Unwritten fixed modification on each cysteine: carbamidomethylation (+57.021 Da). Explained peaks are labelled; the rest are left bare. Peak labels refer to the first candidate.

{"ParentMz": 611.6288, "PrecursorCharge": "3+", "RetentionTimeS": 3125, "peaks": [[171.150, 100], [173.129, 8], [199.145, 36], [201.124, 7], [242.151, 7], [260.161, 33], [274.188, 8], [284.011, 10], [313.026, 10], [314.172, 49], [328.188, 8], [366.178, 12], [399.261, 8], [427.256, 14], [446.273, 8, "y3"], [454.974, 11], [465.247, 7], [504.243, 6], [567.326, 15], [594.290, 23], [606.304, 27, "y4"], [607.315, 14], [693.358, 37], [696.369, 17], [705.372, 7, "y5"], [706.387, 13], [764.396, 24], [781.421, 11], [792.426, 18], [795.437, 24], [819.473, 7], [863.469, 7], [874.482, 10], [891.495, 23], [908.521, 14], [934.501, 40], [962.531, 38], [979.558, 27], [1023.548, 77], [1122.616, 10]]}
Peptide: YTYHTIFSDVCK[Acetyl]TR (60%)

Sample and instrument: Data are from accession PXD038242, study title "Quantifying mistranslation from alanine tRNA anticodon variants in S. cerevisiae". organism=Saccharomyces cerevisiae. Conditions of this sample: material: cells; medium: medium lacking leucine and uracil. Cleaved with trypsin. Instrument: Orbitrap Eclipse, HCD.